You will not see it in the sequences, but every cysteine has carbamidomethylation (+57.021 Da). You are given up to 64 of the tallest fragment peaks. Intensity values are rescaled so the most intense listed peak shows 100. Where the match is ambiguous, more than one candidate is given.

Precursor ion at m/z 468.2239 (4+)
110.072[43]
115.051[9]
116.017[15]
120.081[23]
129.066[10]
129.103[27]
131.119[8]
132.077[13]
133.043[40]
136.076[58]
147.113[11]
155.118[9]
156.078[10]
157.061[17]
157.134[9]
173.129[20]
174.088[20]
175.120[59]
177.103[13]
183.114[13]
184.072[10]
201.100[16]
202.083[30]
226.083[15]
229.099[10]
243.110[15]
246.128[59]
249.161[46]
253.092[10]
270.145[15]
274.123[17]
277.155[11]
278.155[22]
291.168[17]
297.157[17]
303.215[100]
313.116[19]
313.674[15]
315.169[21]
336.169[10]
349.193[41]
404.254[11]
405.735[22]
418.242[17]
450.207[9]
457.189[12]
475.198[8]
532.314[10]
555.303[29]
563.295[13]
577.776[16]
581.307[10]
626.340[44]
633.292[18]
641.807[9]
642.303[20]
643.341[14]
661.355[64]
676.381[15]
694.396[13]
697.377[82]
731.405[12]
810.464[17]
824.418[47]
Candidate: NSLCIENS(-h2o)CIAAHDKR
Chance of being right: 55%
Also possible: NSLCIE(-h2o)NSCIAAHDKR (confidence 30%)
Neutral mass: 1868.866 Da
Identified fragments, taking the likeliest candidate:
110.07 immonium H
133.04 immonium C(cam)
174.09 a2+
175.12 y1+
184.07 b2-H2O+
202.08 b2+
246.13 int LC-CO
253.09 int HD
274.12 int LC
278.16 y4++
297.16 b3-H2O+
303.22 y2+
313.12 int ENS(-h2o)
313.67 y5++
315.17 b3+
349.19 y6++
405.74 y7++
418.24 y3+
457.19 b4-H2O+
475.20 b4+
555.30 y4+
626.34 y5+
633.29 y11-NH3++
641.81 y11++
697.38 y6+
810.46 y7+

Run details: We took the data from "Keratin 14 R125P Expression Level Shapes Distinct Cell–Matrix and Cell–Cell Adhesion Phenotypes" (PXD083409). Source species: Homo sapiens. Sample details: material: integrin adhesion complexes from keratinocytes; time: 72 h culture; extract: DTBP-crosslinked integrin adhesion complex isolation, in-gel trypsin digestion. Enzyme: trypsin. For these measurements the instrument was Q Exactive HF.